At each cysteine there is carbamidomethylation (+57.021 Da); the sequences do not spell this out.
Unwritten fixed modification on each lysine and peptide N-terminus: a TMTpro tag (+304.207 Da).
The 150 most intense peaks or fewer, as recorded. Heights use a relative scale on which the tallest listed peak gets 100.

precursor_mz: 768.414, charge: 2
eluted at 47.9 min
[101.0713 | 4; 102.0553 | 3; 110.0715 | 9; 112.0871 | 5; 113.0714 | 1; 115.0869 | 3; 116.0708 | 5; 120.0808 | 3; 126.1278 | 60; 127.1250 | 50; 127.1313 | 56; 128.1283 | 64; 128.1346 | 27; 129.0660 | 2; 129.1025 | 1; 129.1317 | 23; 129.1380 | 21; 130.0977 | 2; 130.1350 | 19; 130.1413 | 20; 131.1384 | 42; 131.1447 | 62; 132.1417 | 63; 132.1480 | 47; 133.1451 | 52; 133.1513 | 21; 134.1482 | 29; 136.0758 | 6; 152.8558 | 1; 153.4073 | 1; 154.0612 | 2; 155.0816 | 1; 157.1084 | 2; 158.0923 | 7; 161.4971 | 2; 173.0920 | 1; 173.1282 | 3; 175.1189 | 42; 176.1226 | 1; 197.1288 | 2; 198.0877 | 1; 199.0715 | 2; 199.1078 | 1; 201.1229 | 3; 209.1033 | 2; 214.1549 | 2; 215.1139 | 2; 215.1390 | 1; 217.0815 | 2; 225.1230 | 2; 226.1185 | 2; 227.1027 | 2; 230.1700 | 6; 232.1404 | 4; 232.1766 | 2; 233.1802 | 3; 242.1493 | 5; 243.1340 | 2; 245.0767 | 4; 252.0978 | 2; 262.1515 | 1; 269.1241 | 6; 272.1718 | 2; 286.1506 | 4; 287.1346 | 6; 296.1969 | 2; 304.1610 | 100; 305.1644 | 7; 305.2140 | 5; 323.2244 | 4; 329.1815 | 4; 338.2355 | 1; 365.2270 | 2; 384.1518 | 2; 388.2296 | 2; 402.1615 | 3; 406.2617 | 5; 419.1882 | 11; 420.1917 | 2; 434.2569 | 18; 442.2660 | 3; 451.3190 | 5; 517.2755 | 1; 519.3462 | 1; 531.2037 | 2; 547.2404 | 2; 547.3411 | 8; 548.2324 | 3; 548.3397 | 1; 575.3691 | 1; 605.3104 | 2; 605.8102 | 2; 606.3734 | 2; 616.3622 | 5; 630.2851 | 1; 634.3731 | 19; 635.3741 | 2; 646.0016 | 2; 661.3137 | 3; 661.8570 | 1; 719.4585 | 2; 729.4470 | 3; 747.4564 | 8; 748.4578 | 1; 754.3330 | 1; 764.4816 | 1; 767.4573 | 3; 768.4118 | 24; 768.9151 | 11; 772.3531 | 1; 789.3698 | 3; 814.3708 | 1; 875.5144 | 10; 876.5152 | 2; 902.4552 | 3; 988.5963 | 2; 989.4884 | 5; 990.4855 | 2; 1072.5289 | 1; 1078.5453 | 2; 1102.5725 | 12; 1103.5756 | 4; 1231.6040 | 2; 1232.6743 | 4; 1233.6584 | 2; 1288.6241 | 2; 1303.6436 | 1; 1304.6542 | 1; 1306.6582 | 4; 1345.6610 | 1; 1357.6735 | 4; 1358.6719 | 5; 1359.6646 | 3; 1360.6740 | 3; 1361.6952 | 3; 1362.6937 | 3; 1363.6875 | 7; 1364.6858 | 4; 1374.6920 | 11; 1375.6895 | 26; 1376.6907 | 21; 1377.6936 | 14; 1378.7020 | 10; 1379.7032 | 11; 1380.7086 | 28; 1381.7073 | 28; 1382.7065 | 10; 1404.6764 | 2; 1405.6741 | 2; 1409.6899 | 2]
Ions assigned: y1 +R 175.1189, y2 +E 304.1610, y3 +D 419.1882, y4 +E 548.2324, y5 +I 661.3137, y6 +Q 789.3698, y7 +I 902.4552, y8 +S 989.4884, y9 +L 1102.5725, b1 +E 434.2569, b2 +L 547.3411, b3 +S 634.3731, b4 +I 747.4564, b5 +Q 875.5144, b6 +I 988.5963, b8 +ED 1232.6743, y1-H2O 157.1084, y1-NH3 158.0923, y2-H2O 286.1506, y2-NH3 287.1346, y3-NH3 402.1615, y4-NH3 531.2037, y6-NH3 772.3531, b3-H2O 616.3622, b4-H2O 729.4470, a1 406.2617, a2 519.3462, a3 606.3734, a4 719.4585, precursor++ 768.4118, internal LS-CO 173.1282, internal LS 201.1229, internal IQ-CO 214.1549, internal IE-CO 215.1390, internal ED-CO 217.0815, internal IE-H2O 225.1230, internal IQ 242.1493, internal IE 243.1340, internal ED 245.0767, internal SIQ 329.1815, internal LSIQ 442.2660, imm. Q 101.0713, imm. E 102.0553, imm. R-NH3 112.0871, whole tag 305.2140, reporter ion 126.1278, reporter ion 127.1250, reporter ion 127.1313, reporter ion 128.1283, reporter ion 128.1346, reporter ion 129.1317, reporter ion 129.1380, reporter ion 130.1350, reporter ion 130.1413, reporter ion 131.1384, reporter ion 131.1447, reporter ion 132.1417, reporter ion 132.1480, reporter ion 133.1451, reporter ion 133.1513, reporter ion 134.1482, y1 13C 176.1226, y2 13C 305.1644, y3 13C 420.1917, b2 13C 548.3397, b3 13C 635.3741, b4 13C 748.4578, precursor++ 13C 768.9151, b5 13C 876.5152, y8 13C 990.4855, y9 13C 1103.5756
Peptide call: ELSIQIEDER 0.99
Modifications: only the fixed ones
Molecular formula: C59[13C]7H111N15[15N]2O24
Theoretical neutral mass: 1534.8163 Da
Matched intensity: 76%
Bonds covered: 9 of 9
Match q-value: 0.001
Protein: Cingulin (CGN, Q9P2M7)
Protein positions: 1084-1093
Organism: Homo sapiens

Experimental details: This sample is of Homo sapiens origin. HEK293 cells treated, heat-challenged (IMPRINTS-CETSA), soluble proteins digested, TMT16-labelled, pooled and fractionated offline; fractions analysed by LC-MS/MS on a Q Exactive. Experimental condition: strain: HEK293; material: cells; fraction: 2. The enzyme used for digestion was trypsin. Which instrument and fragmentation? Q Exactive and HCD.